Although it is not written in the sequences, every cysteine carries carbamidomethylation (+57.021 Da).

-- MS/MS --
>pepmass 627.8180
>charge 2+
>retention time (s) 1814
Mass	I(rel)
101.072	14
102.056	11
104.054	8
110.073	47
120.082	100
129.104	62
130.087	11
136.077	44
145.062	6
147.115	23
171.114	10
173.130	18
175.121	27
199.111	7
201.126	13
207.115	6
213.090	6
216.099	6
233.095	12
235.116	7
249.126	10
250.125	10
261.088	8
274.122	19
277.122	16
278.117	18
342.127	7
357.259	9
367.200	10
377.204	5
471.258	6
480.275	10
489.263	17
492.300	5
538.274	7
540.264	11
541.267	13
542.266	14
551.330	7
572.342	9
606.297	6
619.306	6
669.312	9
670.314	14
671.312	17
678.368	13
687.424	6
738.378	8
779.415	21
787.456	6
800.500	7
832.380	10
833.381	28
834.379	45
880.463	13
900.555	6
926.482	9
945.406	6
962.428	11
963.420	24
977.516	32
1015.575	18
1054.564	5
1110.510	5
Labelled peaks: y1 (175.121); y4 (492.300); y6 (678.368); y7 (779.415); y8 (880.463); y9 (977.516); y9++ (489.263); b2 (278.117); b2-NH3 (261.088); a2 (250.125); precursor-NH3++ (619.306); E immonium (102.056); F immonium (120.082); Y immonium (136.077)
Hits:
  YNPTTGEFLGR: 99%
Modifications: none | Share of listed intensity explained: 33% | Taxon: Homo sapiens | Measured neutral mass: 1253.621 Da | Residues whose order the peaks leave open: Y1-N2, G6-E7, F8-G10

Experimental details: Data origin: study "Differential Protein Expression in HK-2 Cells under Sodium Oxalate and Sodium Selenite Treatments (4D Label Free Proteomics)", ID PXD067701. Sample: Homo sapiens. The sample: strain: HK-2; material: cells. Proteolytic enzyme: trypsin. Fragmentation by HCD; spectra measured on Q Exactive.